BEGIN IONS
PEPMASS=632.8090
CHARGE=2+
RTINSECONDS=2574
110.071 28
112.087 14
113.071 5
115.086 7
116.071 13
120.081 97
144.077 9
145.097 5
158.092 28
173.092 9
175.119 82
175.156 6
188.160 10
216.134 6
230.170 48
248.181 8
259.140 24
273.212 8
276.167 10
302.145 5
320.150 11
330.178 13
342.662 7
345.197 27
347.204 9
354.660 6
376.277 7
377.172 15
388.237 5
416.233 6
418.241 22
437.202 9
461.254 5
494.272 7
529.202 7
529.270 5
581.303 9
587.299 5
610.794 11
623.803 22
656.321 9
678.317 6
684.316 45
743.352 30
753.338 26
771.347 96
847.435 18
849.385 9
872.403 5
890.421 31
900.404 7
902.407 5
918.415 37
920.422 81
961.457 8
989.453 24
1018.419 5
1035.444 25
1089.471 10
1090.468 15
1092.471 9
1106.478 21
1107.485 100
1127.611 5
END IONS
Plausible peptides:
1. [+229.1629]-DANGN[-17.0265]SFATR - 85%
2. something unlisted - 15%
Mods: a TMT 6/10/11-plex tag on the N-terminus and ammonia loss on N5
Elemental formula: C50[13C]4H82N15[15N]O19
Explained intensity: 67%
Cleavages seen: 8 of 9
Fragment ions:
- imm. R-NH3, 112.09
- imm. F, 120.08
- internal AT-CO, 145.10
- y1-NH3, 158.09
- internal AT, 173.09
- y1, 175.12
- intact tag, 230.17
- y2-NH3, 259.14
- y2, 276.17
- y3-NH3, 330.18
- b1, 345.20
- y3, 347.20
- a2, 388.24
- b2, 416.23
- y4, 494.27
- y5, 581.30
- b4, 587.30
- p-H2O 2+, 623.80
- a5, 656.32
- y6, 678.32
- b5, 684.32
- a6, 743.35
- b6-H2O, 753.34
- b6, 771.35
- y8, 849.39
- a7, 890.42
- b7-H2O, 900.40
- y9-H2O, 902.41
- b7, 918.42
- y9, 920.42
- a8, 961.46
- b8, 989.45

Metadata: organism=Homo sapiens. Conditions of this sample: strain: HEK293; material: cell lysate; treatment: anti-myc co-immunoprecipitation (PMP22 bait); extract: anti-myc immunoprecipitate; method: TMT 6-plex, MudPIT LC-MS/MS. Peptides were generated by digestion with trypsin. Fragmentation method: HCD.